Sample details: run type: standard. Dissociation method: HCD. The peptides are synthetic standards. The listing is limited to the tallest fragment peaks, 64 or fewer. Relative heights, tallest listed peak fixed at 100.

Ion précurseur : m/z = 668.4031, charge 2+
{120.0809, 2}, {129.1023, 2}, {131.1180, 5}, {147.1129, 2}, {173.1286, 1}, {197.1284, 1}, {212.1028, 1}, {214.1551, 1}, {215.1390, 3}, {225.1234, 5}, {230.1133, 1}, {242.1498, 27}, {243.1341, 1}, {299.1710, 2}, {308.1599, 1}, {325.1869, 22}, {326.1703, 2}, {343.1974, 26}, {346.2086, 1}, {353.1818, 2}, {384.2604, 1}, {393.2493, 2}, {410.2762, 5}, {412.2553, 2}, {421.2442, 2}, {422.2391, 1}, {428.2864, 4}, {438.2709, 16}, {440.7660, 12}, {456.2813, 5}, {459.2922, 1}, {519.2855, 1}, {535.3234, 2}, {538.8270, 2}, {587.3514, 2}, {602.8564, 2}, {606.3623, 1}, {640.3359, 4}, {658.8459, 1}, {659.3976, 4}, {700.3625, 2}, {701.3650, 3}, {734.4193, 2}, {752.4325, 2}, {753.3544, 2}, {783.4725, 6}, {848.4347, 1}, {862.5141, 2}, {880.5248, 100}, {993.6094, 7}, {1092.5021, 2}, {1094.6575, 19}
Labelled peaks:
mz,ion
147.11,y_1
346.21,y_3
459.29,y_4
587.35,y_5
783.47,y_7
880.52,y_8
440.77,y_8 2+
993.61,y_9
1094.66,y_10
242.15,b_2
343.20,b_3
456.28,b_4
129.10,y_1-H2O
538.83,y_10-H2O 2+
602.86,y_11-H2O 2+
225.12,b_2-NH3
325.19,b_3-H2O
326.17,b_3-NH3
438.27,b_4-H2O
535.32,b_5-H2O
214.16,a_2
428.29,a_4
659.40,precursor-H2O 2+
197.13,PV internal
212.10,QT-H2O internal
215.14,TL internal
230.11,QT internal
412.26,VQLA internal
422.24,PPVQ internal
606.36,PPVQLA internal
Candidate: LQTLPPVQLAQK [confident, 99%]
Elemental formula: C61H106N16O17 | Theoretical neutral mass: 1334.7922 Da | Mass error: -0.4 ppm | Precursor neutral mass: 1334.792 Da